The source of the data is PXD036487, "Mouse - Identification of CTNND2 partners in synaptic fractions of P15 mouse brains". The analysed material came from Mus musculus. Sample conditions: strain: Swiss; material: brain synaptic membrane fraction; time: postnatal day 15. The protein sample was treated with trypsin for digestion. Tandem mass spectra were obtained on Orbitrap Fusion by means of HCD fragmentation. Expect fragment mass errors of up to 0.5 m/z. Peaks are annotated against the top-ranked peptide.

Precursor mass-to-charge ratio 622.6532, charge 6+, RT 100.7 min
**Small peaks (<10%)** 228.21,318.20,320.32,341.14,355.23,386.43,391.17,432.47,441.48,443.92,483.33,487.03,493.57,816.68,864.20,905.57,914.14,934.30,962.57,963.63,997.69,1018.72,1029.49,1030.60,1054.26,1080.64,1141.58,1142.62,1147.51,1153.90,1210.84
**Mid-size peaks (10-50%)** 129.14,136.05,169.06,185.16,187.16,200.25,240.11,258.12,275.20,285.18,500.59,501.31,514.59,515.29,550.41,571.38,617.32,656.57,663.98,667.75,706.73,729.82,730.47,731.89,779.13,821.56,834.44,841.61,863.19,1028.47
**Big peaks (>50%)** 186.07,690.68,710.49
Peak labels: 275.20 y2 +QK; 501.31 y4 +PE; 441.48 y7^2+ +QDH; 1028.47 y8 +F; 1141.58 y9 +L; 571.38 y9^2+; 656.57 y11^2+ +GL; 729.82 y12^2+ +F; 997.69 y16^2+; 1054.26 y17^2+ +L; 186.07 b2 +GQ; 285.18 b3 +V; 1147.51 b10; 934.30 b16^2+; 1210.84 b20^2+; 129.14 y1-H2O; 258.12 y2-NH3; 483.33 y4-H2O; 169.06 b2-NH3; 816.68 y20^3+ or b7; 136.05 Imm-Y; 1029.49 y8 isotope; 1142.62 y9 isotope
What it could be:
- GQVLFDRVCEHLNLLEKDYFGLLFQDHPEQK: confident, 99%
PTMs: none | Theoretical neutral mass: 3729.8614 Da | Explained intensity: 36% | Cleavages seen: 13 of 30 | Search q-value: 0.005 | From protein: Band 4.1-like protein 2 (Epb41l2, O70318)